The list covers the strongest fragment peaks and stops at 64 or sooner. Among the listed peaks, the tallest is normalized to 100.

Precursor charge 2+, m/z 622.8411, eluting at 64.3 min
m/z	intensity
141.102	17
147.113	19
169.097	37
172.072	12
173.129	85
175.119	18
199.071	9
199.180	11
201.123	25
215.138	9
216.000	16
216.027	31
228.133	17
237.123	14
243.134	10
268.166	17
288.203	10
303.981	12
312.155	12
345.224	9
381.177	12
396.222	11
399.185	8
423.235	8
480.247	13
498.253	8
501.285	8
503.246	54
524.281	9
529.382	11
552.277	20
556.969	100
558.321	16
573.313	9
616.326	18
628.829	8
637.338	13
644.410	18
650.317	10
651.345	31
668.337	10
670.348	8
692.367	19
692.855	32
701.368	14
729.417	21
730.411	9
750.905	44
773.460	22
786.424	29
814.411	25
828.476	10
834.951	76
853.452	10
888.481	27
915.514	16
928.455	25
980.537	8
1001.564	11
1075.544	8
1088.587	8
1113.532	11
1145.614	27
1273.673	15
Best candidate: ESLSVIIPSDGK
Est. probability: 0.99
Could also be: none
Modifications: none
Organism: Bos taurus
Stretches of unproven order: S2-L3, P8-G11
Labelled peaks: y1 147.113, b2-H2O 199.071, b3-H2O 312.155, b4-H2O 399.185, b5-H2O 498.253, y5 503.246, y11²⁺ 558.321, y6 616.326, y7 729.417, y8 828.476, y9 915.514
Apparently also in the isolation window: GNFNYVEFTR, 2+, precursor 623.80. Ions: b2 172.072, y1 175.119, y3 423.235, y4 552.277, y5 651.345, y6 814.411, y7 928.455

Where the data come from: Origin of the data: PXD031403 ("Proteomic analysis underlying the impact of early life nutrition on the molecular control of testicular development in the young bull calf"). Sampled organism(s): Bos taurus. The sample: material: testes parenchyma. Cleaved with trypsin. Instrument: Q Exactive; fragmentation: HCD.